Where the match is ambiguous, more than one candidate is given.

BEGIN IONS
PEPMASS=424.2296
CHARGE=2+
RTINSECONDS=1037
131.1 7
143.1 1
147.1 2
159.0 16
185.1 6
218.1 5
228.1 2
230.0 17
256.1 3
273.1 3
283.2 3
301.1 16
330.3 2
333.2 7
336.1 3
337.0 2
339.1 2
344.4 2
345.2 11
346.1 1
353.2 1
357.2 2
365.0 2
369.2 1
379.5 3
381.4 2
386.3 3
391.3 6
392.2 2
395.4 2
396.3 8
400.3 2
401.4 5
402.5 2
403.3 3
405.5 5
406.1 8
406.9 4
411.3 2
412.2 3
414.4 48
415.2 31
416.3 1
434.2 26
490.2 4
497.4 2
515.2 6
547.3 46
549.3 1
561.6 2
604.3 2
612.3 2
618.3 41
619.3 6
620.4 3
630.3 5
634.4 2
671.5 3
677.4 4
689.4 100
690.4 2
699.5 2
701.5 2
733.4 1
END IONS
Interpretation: SAAALTDAK
Confidence: confident
Mass error: -0.1 ppm | Matched intensity: 72%
What each peak is:
- a2, 131.1
- b2, 159.0
- y2, 218.1
- b3, 230.0
- a4, 273.1
- b4-18, 283.2
- b4, 301.1
- y3, 333.2
- y7^2+, 345.2
- b5-18, 396.3
- b5, 414.4
- y4, 434.2
- b6, 515.2
- y5, 547.3
- b7-18, 612.3
- y6, 618.3
- y6 M+1, 619.3
- b7, 630.3
- y7, 689.4
- y7 M+1, 690.4

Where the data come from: Digested with trypsin. The mass spectrometer used was LTQ Orbitrap Velos, with CID as the fragmentation method. Expect fragment mass errors of up to 0.5 m/z.